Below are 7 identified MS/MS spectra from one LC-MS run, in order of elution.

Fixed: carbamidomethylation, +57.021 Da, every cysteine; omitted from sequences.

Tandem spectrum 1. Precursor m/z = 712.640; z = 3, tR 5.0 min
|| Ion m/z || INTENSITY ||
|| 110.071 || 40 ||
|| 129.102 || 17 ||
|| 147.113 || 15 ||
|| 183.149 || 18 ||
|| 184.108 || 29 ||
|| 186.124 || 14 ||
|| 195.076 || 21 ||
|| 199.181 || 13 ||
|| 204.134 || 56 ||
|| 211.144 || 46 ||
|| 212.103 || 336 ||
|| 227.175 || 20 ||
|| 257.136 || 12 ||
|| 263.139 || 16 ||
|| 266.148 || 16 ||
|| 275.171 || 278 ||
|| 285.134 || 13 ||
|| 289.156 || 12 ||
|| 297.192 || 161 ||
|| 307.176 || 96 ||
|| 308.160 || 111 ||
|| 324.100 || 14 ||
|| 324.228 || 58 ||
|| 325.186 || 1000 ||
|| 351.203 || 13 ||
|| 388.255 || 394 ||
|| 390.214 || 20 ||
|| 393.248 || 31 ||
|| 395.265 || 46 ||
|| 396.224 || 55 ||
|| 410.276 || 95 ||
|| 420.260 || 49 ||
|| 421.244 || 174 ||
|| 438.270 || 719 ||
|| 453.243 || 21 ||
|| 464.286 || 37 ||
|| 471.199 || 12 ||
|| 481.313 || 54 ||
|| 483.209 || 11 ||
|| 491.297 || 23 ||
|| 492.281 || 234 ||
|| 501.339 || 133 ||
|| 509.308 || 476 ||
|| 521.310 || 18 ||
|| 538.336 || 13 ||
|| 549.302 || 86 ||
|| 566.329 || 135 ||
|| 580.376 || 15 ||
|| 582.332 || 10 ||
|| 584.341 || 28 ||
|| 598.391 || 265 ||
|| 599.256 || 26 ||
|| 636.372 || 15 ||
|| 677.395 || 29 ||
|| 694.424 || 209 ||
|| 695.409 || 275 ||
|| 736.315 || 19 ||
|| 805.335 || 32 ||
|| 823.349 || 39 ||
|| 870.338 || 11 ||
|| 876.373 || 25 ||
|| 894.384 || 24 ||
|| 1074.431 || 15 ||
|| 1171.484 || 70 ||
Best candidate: HFADQHSAAPGFTCNTCSK
Estimated confidence: 0.90
Bond coverage: 10 of 18
Identified fragments: imm(H) at 110.071 | y1-H2O at 129.102 | y1 at 147.113 | a2 at 257.136 | b2 at 285.134 | b4 at 471.199 | b9++ at 483.209 | b5 at 599.256 | b6 at 736.315 | b7-H2O at 805.335 | b7 at 823.349 | y7 at 870.338 | b8-H2O at 876.373 | b8 at 894.384 | y9 at 1074.431 | y10 at 1171.484

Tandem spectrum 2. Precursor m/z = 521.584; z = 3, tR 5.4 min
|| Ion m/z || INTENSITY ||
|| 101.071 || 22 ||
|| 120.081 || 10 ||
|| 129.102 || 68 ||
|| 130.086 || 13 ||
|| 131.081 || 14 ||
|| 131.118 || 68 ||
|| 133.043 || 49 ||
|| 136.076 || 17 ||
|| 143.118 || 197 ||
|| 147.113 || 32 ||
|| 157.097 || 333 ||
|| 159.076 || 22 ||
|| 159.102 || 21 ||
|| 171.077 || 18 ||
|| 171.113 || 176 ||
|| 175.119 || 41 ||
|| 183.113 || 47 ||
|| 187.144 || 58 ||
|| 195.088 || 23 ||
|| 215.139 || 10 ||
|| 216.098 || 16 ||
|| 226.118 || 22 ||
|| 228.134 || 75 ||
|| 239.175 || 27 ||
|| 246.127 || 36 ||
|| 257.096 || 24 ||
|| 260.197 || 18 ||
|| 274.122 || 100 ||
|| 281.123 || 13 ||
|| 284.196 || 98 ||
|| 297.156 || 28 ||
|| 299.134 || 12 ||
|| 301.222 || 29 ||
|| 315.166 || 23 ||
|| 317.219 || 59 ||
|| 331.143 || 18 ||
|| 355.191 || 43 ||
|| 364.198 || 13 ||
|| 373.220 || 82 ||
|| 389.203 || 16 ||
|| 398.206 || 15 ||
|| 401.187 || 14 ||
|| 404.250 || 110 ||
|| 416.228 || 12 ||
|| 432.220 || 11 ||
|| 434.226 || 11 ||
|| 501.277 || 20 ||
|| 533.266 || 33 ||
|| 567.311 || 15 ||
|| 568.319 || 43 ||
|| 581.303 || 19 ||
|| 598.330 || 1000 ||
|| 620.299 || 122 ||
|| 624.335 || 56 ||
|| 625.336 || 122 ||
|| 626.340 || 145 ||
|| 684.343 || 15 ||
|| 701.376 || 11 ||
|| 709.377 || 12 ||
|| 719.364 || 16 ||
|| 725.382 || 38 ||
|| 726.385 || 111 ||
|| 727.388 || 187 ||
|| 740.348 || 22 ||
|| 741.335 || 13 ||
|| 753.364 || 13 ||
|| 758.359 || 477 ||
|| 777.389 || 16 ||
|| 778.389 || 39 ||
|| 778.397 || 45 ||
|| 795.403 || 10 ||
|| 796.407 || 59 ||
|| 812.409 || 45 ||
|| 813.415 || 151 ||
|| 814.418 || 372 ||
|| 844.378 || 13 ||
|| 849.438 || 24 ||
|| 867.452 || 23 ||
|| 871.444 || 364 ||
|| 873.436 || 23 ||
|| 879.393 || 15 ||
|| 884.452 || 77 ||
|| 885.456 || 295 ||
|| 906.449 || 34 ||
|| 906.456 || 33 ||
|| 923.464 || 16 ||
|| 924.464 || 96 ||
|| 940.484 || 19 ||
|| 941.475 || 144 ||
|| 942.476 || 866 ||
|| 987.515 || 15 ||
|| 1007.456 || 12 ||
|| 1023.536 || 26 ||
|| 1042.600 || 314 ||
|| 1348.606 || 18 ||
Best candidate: TIGHFQCVSTQER
Estimated confidence: 0.90
Bond coverage: 8 of 12
Identified fragments: imm(Q) at 101.071 | imm(F) at 120.081 | imm(C(cam)) at 133.043 | y1 at 175.119 | a2 at 187.144 | b2 at 215.139 | y3 at 432.220 | y4 at 533.266 | y5 at 620.299 | b6 at 684.343 | y6 at 719.364 | b7 at 844.378 | y7 at 879.393 | y8 at 1007.456 | y11 at 1348.606

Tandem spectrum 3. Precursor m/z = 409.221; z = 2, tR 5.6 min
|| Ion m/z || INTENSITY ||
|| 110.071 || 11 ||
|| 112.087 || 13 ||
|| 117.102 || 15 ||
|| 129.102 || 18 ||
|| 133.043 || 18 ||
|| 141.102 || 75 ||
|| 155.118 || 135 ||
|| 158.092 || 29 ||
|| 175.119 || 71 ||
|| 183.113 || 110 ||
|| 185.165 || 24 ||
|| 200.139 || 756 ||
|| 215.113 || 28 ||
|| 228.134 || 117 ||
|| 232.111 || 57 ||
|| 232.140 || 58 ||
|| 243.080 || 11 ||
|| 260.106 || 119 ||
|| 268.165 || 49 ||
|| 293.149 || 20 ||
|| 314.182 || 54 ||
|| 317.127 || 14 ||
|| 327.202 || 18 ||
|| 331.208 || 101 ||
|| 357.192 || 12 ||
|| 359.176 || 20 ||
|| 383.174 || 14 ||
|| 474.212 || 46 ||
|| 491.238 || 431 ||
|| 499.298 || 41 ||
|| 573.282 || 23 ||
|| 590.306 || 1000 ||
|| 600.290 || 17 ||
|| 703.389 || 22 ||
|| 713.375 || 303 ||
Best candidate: NIVCVGR
Estimated confidence: 0.99
Bond coverage: 6 of 6
Identified fragments: imm(R-NH3) at 112.087 | imm(C(cam)) at 133.043 | y1-NH3 at 158.092 | y1 at 175.119 | a2 at 200.139 | y2-NH3 at 215.113 | b2 at 228.134 | int. VC-CO at 232.111 | y2 at 232.140 | int. VC at 260.106 | y3-NH3 at 314.182 | int. CVG at 317.127 | b3 at 327.202 | y3 at 331.208 | int. VCV at 359.176 | y4-NH3 at 474.212 | y4 at 491.238 | y5-NH3 at 573.282 | y5 at 590.306 | y6 at 703.389

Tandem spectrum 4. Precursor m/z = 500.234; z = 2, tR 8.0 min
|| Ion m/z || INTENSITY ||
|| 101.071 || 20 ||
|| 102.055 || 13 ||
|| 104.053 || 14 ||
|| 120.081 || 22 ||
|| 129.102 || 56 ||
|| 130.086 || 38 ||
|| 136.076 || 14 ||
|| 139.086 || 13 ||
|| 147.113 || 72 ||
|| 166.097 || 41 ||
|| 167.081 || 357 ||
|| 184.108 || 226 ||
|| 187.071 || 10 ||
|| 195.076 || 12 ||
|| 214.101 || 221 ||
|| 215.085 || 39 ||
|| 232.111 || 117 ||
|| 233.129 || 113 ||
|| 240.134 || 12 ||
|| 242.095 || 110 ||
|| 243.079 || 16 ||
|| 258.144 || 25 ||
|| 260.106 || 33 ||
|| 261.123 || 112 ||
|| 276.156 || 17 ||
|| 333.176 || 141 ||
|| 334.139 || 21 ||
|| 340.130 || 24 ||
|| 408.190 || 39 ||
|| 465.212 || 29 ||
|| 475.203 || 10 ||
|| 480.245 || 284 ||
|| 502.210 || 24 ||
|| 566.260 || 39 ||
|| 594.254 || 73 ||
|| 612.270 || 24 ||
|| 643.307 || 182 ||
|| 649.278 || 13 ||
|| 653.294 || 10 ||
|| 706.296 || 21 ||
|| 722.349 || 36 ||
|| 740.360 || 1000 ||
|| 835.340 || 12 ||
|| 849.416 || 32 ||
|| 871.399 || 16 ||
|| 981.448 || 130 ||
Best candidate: QMPYFGEK
Estimated confidence: 0.99
Bond coverage: 7 of 7
Identified fragments: a1 at 101.071 | imm(E) at 102.055 | imm(M) at 104.053 | imm(F) at 120.081 | y1-H2O at 129.102 | y1-NH3 at 130.086 | imm(Y) at 136.076 | y1 at 147.113 | int. GE at 187.071 | a2 at 232.111 | int. PY-CO at 233.129 | b2-H2O at 242.095 | b2-NH3 at 243.079 | y2-H2O at 258.144 | b2 at 260.106 | int. PY at 261.123 | y2 at 276.156 | y3 at 333.176 | int. FGE at 334.139 | b3-NH3 at 340.130 | int. PYF at 408.190 | int. PYFG at 465.212 | y4 at 480.245 | b4-H2O at 502.210 | int. PYFGE at 594.254 | y5 at 643.307 | b5-H2O at 649.278 | b6-H2O at 706.296 | y6-H2O at 722.349 | y6 at 740.360 | b7-H2O at 835.340 | y7 at 871.399

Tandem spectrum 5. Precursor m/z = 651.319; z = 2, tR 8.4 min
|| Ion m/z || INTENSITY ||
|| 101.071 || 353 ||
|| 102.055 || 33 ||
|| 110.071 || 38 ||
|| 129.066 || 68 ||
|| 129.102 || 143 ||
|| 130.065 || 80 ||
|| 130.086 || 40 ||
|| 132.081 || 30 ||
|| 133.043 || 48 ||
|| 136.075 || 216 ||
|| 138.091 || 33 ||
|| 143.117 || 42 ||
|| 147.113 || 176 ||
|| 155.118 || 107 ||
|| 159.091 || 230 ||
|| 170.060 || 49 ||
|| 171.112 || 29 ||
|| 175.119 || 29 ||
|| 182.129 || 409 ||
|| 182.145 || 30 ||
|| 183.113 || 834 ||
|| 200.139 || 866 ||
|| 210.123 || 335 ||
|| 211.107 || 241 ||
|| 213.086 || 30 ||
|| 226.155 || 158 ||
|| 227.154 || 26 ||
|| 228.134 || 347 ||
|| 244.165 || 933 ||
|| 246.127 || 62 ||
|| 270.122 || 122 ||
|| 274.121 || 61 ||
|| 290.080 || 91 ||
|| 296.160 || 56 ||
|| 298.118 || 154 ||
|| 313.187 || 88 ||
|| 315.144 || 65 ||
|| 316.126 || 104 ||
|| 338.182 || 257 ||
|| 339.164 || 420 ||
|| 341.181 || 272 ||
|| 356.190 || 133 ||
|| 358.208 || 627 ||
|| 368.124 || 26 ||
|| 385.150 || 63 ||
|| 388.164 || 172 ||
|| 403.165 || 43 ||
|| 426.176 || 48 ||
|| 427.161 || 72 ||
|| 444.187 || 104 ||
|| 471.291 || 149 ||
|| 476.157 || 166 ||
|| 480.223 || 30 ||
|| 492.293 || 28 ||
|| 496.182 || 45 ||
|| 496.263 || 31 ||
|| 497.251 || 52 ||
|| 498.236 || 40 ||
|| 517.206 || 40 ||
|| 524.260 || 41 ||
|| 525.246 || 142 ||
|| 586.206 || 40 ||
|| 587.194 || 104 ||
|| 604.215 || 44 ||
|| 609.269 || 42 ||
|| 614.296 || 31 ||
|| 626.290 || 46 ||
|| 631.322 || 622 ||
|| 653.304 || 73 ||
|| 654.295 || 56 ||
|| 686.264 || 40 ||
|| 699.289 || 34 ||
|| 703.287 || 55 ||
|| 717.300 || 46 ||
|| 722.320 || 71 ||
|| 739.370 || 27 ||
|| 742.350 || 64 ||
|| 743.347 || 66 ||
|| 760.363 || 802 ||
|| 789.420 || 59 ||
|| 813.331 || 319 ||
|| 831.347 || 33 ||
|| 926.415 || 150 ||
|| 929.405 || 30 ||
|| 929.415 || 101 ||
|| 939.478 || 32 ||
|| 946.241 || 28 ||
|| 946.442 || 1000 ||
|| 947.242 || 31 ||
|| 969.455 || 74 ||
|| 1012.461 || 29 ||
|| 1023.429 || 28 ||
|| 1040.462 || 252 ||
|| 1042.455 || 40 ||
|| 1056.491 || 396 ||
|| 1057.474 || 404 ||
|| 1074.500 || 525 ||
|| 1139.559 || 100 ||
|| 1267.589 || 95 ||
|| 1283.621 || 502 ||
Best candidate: QVQWECINPK
Estimated confidence: 0.99
Bond coverage: 8 of 9
Identified fragments: a1 at 101.071 | imm(E) at 102.055 | y1-H2O at 129.102 | y1-NH3 at 130.086 | imm(C(cam)) at 133.043 | y1 at 147.113 | imm(W) at 159.091 | a2 at 200.139 | b2-H2O at 210.123 | b2-NH3 at 211.107 | y2-H2O at 226.155 | b2 at 228.134 | y2 at 244.165 | int. CI-CO at 246.127 | int. CI at 274.121 | int. EC at 290.080 | int. WE-H2O at 298.118 | int. QW at 315.144 | int. WE at 316.126 | b3-H2O at 338.182 | b3-NH3 at 339.164 | y3-NH3 at 341.181 | b3 at 356.190 | y3 at 358.208 | int. ECI-H2O at 385.150 | int. CIN at 388.164 | int. ECI at 403.165 | int. QWE-H2O at 426.176 | int. QWE at 444.187 | y4 at 471.291 | int. WEC at 476.157 | int. ECIN at 517.206 | b4-H2O at 524.260 | b4-NH3 at 525.246 | int. QWEC at 604.215 | y5-NH3 at 614.296 | y5 at 631.322 | b5-H2O at 653.304 | y6-H2O at 742.350 | y6 at 760.363 | b6-H2O at 813.331 | b6 at 831.347 | b7-H2O at 926.415 | y7-NH3 at 929.415 | y7 at 946.442 | b8-H2O at 1040.462 | y8-H2O at 1056.491 | y8-NH3 at 1057.474 | y8 at 1074.500

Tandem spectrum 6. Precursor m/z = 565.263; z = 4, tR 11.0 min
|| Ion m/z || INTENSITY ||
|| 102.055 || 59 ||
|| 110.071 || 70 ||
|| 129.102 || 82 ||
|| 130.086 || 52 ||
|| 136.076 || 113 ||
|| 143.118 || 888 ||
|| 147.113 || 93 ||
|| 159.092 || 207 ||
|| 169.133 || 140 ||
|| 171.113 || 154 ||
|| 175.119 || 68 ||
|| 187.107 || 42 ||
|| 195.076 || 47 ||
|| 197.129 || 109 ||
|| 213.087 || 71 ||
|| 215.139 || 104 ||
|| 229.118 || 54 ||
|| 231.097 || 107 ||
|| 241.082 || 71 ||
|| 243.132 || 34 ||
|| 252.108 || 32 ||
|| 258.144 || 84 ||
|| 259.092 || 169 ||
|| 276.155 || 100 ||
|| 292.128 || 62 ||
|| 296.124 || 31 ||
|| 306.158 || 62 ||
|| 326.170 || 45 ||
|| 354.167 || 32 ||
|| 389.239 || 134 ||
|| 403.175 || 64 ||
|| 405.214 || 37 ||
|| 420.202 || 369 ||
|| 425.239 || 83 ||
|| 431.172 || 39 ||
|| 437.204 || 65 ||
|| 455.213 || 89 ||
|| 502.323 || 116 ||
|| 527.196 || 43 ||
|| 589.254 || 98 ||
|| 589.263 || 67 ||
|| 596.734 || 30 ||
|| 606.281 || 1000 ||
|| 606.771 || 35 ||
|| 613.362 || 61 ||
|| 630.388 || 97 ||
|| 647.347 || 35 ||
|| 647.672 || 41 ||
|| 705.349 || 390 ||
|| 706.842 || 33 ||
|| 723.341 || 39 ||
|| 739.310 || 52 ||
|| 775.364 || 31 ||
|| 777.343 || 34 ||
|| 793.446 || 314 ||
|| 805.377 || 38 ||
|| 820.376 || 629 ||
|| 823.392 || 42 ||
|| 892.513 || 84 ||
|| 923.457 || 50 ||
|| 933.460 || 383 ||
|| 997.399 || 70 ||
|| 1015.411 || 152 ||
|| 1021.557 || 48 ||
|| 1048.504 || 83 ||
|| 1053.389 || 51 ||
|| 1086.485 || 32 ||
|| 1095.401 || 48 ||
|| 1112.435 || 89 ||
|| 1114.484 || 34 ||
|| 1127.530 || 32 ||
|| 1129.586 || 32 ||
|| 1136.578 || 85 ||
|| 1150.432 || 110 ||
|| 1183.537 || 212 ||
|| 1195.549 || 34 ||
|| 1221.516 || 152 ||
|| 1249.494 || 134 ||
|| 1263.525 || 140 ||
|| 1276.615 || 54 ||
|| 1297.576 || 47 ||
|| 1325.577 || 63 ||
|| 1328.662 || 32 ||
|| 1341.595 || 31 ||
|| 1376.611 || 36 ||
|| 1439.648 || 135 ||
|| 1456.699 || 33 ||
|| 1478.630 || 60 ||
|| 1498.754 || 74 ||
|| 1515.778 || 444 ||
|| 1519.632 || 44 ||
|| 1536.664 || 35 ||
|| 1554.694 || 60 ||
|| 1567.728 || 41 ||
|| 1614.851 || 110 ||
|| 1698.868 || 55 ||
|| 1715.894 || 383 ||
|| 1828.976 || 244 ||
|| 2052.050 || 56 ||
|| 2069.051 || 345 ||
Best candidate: NPDSHGYDKDPVLDVWNMR
Estimated confidence: 0.90
Bond coverage: 8 of 18
Identified fragments: imm(H) at 110.071 | imm(Y) at 136.076 | imm(W) at 159.092 | y1 at 175.119 | b2-NH3 at 195.076 | y2 at 306.158 | y3-NH3 at 403.175 | y3 at 420.202 | int. DPVL at 425.239 | y4-NH3 at 589.254 | y4 at 606.281 | y5 at 705.349 | b14++ at 777.343 | y6 at 820.376 | y7 at 933.460 | b9-NH3 at 997.399 | b10-NH3 at 1112.435 | y9 at 1129.586 | a12 at 1297.576 | b12 at 1325.577 | b14-NH3 at 1536.664

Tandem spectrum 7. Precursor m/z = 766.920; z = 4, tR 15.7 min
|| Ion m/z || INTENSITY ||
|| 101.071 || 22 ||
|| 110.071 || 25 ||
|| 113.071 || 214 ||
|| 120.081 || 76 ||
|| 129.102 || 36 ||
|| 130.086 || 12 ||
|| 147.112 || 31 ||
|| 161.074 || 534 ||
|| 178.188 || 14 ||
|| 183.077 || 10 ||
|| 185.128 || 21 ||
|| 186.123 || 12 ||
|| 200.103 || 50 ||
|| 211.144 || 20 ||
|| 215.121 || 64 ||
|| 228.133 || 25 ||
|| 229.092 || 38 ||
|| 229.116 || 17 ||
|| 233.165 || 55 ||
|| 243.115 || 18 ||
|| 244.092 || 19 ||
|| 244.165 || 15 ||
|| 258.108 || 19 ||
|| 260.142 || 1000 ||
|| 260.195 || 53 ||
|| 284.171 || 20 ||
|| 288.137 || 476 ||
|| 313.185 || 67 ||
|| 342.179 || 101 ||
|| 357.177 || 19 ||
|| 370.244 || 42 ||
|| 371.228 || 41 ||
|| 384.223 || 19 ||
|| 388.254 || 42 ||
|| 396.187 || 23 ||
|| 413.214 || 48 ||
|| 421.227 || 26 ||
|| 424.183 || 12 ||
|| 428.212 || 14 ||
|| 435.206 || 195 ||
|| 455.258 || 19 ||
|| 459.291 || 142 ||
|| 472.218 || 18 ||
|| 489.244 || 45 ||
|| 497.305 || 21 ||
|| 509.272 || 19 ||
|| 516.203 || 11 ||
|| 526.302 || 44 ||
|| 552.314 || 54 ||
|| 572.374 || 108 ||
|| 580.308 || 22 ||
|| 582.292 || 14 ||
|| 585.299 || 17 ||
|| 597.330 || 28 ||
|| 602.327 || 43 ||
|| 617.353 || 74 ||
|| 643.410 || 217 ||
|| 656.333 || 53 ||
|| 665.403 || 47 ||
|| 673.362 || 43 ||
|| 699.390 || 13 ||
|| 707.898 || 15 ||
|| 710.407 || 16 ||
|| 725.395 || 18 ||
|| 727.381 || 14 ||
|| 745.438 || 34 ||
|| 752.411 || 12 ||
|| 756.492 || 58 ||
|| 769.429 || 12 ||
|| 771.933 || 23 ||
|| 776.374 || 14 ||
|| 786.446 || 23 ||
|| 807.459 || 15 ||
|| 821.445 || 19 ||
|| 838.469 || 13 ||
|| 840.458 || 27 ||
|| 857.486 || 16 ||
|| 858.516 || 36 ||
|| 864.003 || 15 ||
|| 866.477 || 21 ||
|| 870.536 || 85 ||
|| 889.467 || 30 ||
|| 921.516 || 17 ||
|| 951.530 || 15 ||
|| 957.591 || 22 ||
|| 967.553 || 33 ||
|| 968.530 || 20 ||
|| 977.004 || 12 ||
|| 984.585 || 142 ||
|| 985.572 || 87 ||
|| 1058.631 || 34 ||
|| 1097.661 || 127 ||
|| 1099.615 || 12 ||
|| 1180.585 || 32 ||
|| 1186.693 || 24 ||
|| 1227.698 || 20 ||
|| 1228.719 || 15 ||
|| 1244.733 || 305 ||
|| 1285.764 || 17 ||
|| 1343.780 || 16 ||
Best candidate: ASPPFPLISNAQDLAQEVQTVLKPVHHK
Estimated confidence: 0.90
Bond coverage: 15 of 27
Identified fragments: imm(Q) at 101.071 | imm(H) at 110.071 | imm(F) at 120.081 | y1-H2O at 129.102 | y1-NH3 at 130.086 | y1 at 147.112 | a3 at 228.133 | y2 at 284.171 | y3 at 421.227 | y5 at 617.353 | y12-NH3++ at 699.390 | y12++ at 707.898 | y6 at 745.438 | y13++ at 771.933 | y14++ at 807.459 | y7 at 858.516 | y15++ at 864.003 | y16++ at 921.516 | y8 at 957.591 | y17-NH3++ at 977.004 | y9 at 1058.631 | y10 at 1186.693 | y11 at 1285.764

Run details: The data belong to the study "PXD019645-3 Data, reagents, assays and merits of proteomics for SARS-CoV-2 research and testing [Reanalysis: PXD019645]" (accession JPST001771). Enzyme used for proteolysis: trypsin. The instrument used was Orbitrap Fusion Lumos.